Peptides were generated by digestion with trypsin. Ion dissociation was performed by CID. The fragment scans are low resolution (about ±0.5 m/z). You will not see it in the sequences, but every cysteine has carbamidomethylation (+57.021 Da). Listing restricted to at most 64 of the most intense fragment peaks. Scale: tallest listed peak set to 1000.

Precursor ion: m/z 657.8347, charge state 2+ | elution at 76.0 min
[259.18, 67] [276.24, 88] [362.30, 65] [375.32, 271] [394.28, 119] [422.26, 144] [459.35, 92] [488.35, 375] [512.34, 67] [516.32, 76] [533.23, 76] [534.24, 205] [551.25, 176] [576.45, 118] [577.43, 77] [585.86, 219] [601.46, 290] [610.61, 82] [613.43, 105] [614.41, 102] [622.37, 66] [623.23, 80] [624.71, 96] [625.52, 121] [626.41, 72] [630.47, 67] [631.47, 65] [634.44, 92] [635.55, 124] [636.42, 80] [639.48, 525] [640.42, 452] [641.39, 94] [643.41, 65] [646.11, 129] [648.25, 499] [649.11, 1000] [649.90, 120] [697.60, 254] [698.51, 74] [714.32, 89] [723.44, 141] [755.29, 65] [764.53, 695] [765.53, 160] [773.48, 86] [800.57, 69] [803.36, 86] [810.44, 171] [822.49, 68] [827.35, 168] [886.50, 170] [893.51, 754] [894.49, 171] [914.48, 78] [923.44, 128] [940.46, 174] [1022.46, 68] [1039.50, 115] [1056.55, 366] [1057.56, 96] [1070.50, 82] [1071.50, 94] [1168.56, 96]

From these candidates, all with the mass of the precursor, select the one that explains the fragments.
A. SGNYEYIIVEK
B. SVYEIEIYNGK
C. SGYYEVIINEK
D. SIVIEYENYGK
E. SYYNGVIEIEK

Selected: A, SGNYEYIIVEK. In terms of matched b and y ions, the counts are 17 for A, 4 for B, 6 for C, 4 for D and 7 for E.

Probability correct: 0.99
Labelled peaks:
* 276.24 = y2
* 375.32 = y3
* 488.35 = y4
* 601.46 = y5
* 764.53 = y6
* 893.51 = y7
* 1056.55 = y8
* 585.86 = y9^2+
* 422.26 = b4
* 551.25 = b5
* 714.32 = b6
* 827.35 = b7
* 940.46 = b8
* 1039.50 = b9
* 1168.56 = b10
* 533.23 = b5-H2O
* 534.24 = b5-NH3
* 810.44 = b7-NH3
* 923.44 = b8-NH3
* 1022.46 = b9-NH3
* 394.28 = a4
* 649.11 = prec-H2O^2+
* 765.53 = y6 13C
* 894.49 = y7 13C
* 1057.56 = y8 13C